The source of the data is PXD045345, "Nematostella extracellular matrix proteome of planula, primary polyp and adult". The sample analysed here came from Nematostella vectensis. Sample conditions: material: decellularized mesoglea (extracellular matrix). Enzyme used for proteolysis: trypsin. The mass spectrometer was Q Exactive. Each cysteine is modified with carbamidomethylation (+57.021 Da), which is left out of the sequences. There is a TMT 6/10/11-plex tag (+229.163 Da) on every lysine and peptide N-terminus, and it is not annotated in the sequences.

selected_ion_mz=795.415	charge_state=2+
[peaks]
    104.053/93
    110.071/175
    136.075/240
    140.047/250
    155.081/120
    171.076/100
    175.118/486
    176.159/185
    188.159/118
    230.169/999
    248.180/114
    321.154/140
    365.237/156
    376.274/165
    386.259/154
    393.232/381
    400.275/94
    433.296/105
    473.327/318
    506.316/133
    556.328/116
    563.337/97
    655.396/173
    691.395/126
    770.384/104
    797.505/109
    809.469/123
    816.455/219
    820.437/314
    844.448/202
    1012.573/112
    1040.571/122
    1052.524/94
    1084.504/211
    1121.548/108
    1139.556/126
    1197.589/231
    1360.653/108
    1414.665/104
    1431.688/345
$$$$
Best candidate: YLGQEMTSLYR (0.99)
Modifications: only the fixed ones
Monoisotopic mass: 1588.8122 Da
From protein: Uncharacterized protein (NEMVEDRAFT_v1g188080, A7SC73)
Residues: 663-673
Species: Nematostella vectensis
Order not fixed by the main ion series: M6-T7, L9-Y10
Explained peaks:
| m/z | ion |
|---|---|
| 175.118 | y1 +R |
| 770.384 | y6 |
| 1084.504 | y9 +GQE |
| 1197.589 | y10 +L |
| 393.232 | b1 +Y |
| 506.316 | b2 +L |
| 563.337 | b3 +G |
| 691.395 | b4 +Q |
| 820.437 | b5 +E |
| 1052.524 | b7 +MT |
| 1139.556 | b8 +S |
| 321.154 | y2-NH3 |
| 1121.548 | b8-H2O |
| 365.237 | a1 |
| 104.053 | M immonium |
| 136.075 | Y immonium |
| 230.169 | tag ion |